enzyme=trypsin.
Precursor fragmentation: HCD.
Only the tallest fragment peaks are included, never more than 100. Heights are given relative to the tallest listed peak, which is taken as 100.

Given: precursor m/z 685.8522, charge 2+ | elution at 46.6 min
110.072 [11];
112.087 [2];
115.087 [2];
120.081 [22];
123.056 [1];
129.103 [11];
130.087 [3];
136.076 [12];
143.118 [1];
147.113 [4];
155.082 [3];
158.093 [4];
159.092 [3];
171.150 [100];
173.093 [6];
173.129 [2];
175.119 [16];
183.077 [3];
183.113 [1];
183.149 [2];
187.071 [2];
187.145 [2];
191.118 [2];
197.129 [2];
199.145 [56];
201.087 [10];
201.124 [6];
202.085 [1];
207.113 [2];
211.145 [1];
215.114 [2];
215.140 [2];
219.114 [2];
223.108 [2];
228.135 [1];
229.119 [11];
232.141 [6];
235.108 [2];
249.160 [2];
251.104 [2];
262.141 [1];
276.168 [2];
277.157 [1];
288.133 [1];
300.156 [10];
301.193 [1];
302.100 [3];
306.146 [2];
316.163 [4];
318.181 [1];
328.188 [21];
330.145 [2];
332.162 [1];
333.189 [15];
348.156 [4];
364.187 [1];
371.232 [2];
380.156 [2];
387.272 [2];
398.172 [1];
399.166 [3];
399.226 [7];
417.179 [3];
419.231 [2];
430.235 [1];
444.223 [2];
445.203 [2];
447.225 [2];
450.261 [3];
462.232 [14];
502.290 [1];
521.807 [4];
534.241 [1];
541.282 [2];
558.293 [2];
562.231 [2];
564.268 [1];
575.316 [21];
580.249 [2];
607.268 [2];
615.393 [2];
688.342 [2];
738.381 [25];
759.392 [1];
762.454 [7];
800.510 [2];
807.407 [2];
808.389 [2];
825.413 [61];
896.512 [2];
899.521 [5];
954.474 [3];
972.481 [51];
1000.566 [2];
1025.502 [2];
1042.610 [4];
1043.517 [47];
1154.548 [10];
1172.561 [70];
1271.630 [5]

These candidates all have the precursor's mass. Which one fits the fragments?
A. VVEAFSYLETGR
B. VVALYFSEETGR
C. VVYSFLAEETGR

A. Ion types: b and y; matched: 14 for A, 7 for B and 7 for C.

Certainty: 99%
Interpreted peaks: 171.150 [a2], 1172.561 [y10], 825.413 [y7], 199.145 [b2], 972.481 [y8], 1043.517 [y9], 738.381 [y6], 120.081 [immonium F], 575.316 [y5], 328.188 [b3], 175.119 [y1], 333.189 [y3], 462.232 [y4], 136.076 [immonium Y], 229.119 [int VE], 300.156 [int VEA], 1154.548 [y10-H2O], 201.087 [int EA], 399.226 [b4], 173.093 [int EA-CO], 201.124 [int VE-CO], 232.141 [y2], 1271.630 [y11], 316.163 [y3-NH3], 158.093 [y1-NH3], 348.156 [int EAF], 183.077 [int EA-H2O], 954.474 [y8-H2O], 207.113 [int FS-CO], 219.114 [int AF], 807.407 [y7-H2O], 251.104 [int SY], 112.087 [immonium R-NH3], 1025.502 [y9-H2O], 191.118 [int AF-CO], 558.293 [y5-NH3], 808.389 [y7-NH3], 330.145 [int EAF-H2O], 444.223 [y4-H2O], 447.225 [int VEAF], 235.108 [int FS], 215.114 [y2-NH3], 223.108 [int SY-CO], 249.160 [int YL-CO], 445.203 [y4-NH3], 371.232 [a4], 306.146 [int AFS], 364.187 [int SYL], 398.172 [int FSY], 277.157 [int YL], 288.133 [int AFS-H2O]